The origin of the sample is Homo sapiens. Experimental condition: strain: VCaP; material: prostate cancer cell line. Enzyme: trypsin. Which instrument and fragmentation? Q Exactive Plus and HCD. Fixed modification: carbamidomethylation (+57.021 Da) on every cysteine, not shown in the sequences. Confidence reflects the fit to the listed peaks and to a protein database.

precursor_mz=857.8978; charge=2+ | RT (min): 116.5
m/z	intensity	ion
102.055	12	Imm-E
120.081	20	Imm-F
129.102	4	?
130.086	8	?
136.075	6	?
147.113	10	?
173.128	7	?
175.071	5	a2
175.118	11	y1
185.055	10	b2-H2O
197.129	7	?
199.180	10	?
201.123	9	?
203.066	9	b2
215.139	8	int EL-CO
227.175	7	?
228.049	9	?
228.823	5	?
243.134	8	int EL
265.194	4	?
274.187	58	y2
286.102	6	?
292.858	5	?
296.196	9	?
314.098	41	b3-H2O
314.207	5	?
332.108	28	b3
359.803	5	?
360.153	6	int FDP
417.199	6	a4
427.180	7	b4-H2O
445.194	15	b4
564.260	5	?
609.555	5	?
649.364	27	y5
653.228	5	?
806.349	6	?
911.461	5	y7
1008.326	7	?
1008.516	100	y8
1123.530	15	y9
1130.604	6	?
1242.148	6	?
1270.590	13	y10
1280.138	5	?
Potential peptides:
#1 N[Deamidated]SELFDPFDLFDVR (high)
Modifications: deamidation on N1
Chemical formula: C79H111N17O26
Mass error: -4.4 ppm
Explained intensity: 72%
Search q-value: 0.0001
Protein: Guanine nucleotide exchange factor VAV2 (VAV2, P52735)
Location: 90-103
Stretches of unproven order: N1-S2, F8-D9, L10-D12